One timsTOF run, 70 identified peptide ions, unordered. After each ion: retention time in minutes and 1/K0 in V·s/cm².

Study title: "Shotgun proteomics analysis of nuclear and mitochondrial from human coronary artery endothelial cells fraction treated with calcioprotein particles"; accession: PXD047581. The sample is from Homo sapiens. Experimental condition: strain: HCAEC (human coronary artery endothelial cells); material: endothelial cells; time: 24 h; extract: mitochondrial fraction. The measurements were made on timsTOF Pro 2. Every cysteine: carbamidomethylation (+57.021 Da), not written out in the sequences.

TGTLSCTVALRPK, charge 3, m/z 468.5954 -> 1/K0 0.784, RT 16.5 min
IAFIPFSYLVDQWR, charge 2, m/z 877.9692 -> 1/K0 1.099, RT 52.9 min
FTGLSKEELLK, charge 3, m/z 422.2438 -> 1/K0 0.791, RT 22.8 min
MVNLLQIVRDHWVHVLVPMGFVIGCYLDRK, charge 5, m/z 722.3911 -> 1/K0 0.968, RT 53.0 min
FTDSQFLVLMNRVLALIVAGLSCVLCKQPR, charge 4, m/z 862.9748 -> 1/K0 1.116, RT 54.7 min
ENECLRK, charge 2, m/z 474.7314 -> 1/K0 0.804, RT 10.2 min
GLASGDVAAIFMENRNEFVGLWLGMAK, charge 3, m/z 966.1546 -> 1/K0 1.189, RT 52.7 min
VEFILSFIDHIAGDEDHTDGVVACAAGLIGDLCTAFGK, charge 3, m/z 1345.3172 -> 1/K0 1.323, RT 54.2 min
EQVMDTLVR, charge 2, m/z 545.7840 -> 1/K0 0.865, RT 22.8 min
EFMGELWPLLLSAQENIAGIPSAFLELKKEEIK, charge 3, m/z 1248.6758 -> 1/K0 1.298, RT 54.1 min
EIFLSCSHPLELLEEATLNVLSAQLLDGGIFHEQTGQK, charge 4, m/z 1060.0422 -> 1/K0 1.227, RT 54.4 min
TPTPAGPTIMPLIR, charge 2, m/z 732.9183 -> 1/K0 0.973, RT 39.2 min
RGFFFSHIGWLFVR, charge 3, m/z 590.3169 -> 1/K0 0.875, RT 46.0 min
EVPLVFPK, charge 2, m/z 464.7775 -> 1/K0 0.799, RT 31.7 min
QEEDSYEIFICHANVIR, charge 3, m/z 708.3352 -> 1/K0 0.949, RT 37.1 min
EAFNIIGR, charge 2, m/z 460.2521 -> 1/K0 0.795, RT 25.5 min
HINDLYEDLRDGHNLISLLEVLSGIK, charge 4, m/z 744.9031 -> 1/K0 0.962, RT 52.8 min
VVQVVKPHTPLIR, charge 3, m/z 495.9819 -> 1/K0 0.816, RT 18.6 min
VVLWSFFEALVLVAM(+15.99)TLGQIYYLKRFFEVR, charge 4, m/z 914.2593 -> 1/K0 1.089, RT 54.7 min
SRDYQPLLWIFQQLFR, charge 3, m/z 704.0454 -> 1/K0 0.856, RT 54.2 min
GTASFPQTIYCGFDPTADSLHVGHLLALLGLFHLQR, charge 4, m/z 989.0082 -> 1/K0 1.156, RT 52.8 min
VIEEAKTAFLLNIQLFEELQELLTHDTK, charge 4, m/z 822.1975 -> 1/K0 1.006, RT 53.7 min
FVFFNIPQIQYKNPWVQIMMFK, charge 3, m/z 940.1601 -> 1/K0 1.011, RT 52.9 min
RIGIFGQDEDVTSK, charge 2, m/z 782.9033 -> 1/K0 1.015, RT 22.6 min
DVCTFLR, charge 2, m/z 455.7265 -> 1/K0 0.784, RT 25.2 min
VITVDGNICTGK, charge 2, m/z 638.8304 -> 1/K0 0.920, RT 19.3 min
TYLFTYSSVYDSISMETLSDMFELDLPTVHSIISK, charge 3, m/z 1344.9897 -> 1/K0 1.281, RT 54.3 min
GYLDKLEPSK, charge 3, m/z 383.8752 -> 1/K0 0.723, RT 19.0 min
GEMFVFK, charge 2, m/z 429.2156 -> 1/K0 0.762, RT 28.2 min
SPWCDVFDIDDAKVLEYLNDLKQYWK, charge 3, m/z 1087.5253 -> 1/K0 1.235, RT 53.0 min
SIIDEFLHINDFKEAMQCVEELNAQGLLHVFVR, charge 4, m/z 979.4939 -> 1/K0 1.146, RT 53.9 min
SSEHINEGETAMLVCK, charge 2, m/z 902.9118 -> 1/K0 1.079, RT 18.6 min
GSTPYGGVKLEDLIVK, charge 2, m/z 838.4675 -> 1/K0 1.085, RT 36.1 min
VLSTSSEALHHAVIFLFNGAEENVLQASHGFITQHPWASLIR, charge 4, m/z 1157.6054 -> 1/K0 1.256, RT 52.1 min
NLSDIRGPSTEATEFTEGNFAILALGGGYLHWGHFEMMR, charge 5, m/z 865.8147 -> 1/K0 1.026, RT 51.1 min
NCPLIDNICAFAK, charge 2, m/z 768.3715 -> 1/K0 1.025, RT 41.3 min
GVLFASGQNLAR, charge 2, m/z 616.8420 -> 1/K0 0.967, RT 26.0 min
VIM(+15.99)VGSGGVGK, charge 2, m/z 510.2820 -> 1/K0 0.825, RT 13.5 min
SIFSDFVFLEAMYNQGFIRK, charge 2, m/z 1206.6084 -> 1/K0 1.421, RT 52.6 min
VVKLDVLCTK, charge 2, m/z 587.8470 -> 1/K0 0.912, RT 22.3 min
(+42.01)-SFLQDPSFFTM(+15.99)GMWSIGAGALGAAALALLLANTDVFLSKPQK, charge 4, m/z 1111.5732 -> 1/K0 1.332, RT 54.7 min
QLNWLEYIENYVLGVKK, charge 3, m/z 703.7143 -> 1/K0 0.929, RT 53.0 min
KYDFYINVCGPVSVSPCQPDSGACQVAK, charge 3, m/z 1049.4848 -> 1/K0 1.036, RT 38.4 min
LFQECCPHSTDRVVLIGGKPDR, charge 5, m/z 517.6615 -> 1/K0 0.843, RT 21.7 min
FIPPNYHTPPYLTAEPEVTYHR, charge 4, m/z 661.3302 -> 1/K0 0.929, RT 33.2 min
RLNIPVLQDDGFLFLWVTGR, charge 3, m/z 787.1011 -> 1/K0 0.916, RT 52.9 min
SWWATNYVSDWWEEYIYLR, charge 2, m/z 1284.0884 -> 1/K0 1.300, RT 53.3 min
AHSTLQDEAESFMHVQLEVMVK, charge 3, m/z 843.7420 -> 1/K0 0.986, RT 44.9 min
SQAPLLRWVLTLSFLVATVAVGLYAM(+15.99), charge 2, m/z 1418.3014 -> 1/K0 1.440, RT 54.8 min
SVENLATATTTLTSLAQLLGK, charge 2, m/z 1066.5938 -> 1/K0 1.294, RT 52.4 min
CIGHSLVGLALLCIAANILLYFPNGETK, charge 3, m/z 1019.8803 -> 1/K0 1.214, RT 54.6 min
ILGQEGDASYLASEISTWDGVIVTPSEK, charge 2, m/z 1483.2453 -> 1/K0 1.409, RT 50.8 min
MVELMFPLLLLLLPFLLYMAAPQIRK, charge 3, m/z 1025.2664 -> 1/K0 1.232, RT 54.8 min
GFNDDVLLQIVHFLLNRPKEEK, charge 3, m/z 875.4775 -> 1/K0 1.092, RT 52.2 min
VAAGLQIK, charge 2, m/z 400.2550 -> 1/K0 0.745, RT 14.9 min
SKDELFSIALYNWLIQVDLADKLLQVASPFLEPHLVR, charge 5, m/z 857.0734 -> 1/K0 1.066, RT 54.5 min
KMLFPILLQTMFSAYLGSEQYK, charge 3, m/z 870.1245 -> 1/K0 1.098, RT 53.4 min
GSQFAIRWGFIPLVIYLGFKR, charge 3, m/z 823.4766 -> 1/K0 1.078, RT 52.3 min
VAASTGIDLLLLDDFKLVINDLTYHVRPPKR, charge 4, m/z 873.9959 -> 1/K0 1.072, RT 53.0 min
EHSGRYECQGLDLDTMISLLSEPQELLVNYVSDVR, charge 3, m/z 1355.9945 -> 1/K0 1.186, RT 54.1 min
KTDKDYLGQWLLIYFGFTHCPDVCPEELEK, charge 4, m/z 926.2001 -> 1/K0 1.059, RT 51.1 min
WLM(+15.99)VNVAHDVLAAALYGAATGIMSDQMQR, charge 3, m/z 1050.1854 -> 1/K0 1.264, RT 52.4 min
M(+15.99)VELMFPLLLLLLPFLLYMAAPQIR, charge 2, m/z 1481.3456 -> 1/K0 1.505, RT 54.9 min
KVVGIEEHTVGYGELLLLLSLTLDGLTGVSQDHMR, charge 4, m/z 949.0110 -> 1/K0 1.150, RT 54.0 min
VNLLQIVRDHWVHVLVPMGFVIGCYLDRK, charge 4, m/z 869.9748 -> 1/K0 1.063, RT 52.6 min
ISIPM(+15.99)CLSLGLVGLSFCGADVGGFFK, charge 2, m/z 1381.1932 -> 1/K0 1.394, RT 53.6 min
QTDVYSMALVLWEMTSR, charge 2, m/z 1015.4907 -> 1/K0 1.200, RT 53.2 min
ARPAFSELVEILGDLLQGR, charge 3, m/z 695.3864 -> 1/K0 0.876, RT 54.4 min
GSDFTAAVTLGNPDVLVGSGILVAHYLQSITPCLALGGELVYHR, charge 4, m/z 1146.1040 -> 1/K0 1.319, RT 54.4 min
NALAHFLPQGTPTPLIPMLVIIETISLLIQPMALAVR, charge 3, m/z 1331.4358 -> 1/K0 1.231, RT 54.8 min